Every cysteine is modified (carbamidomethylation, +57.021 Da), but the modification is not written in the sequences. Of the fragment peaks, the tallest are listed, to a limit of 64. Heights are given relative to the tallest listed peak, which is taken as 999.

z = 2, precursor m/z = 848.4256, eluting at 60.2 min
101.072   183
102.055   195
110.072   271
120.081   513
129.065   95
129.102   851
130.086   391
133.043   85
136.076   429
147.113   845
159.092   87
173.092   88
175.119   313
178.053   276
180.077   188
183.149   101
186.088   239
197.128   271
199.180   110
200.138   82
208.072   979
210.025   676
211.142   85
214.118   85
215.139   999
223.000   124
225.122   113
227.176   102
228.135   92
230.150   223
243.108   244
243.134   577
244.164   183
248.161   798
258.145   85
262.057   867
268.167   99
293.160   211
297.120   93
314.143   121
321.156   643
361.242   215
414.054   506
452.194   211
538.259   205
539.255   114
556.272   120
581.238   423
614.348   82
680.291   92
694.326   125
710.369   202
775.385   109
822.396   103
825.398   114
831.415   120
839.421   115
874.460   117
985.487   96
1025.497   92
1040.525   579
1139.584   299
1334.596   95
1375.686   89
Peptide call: ELANQVSKDFSDITK with an M+1 precursor
Chance of being right: 80%
Alternative assignments: ELAN[Deamidated]QVSKDFSDITK, 10%
Explained peaks under the best match: 215.139 [a2] | 129.102 [y1-H2O] | 147.113 [y1] | 248.161 [y2] | 1040.525 [y9] | 243.134 [b2] | 120.081 [immonium F] | 130.086 [y1-NH3] | 1139.584 [y10] | 230.150 [y2-H2O] | 361.242 [y3] | 538.259 [b5-H2O] | 710.369 [y6] | 102.055 [a1] | 101.072 [immonium Q] | 314.143 [ANQ internal] | 556.272 [b5] | 839.421 [parent-NH3^2] | 825.398 [y7] | 225.122 [b2-H2O] | 985.487 [b9]

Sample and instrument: The material is from Homo sapiens. Sample conditions: material: colon tissue; method: LC-MS/MS, Q Exactive HF. The enzyme used for digestion was trypsin. The experiment used HCD for fragmentation.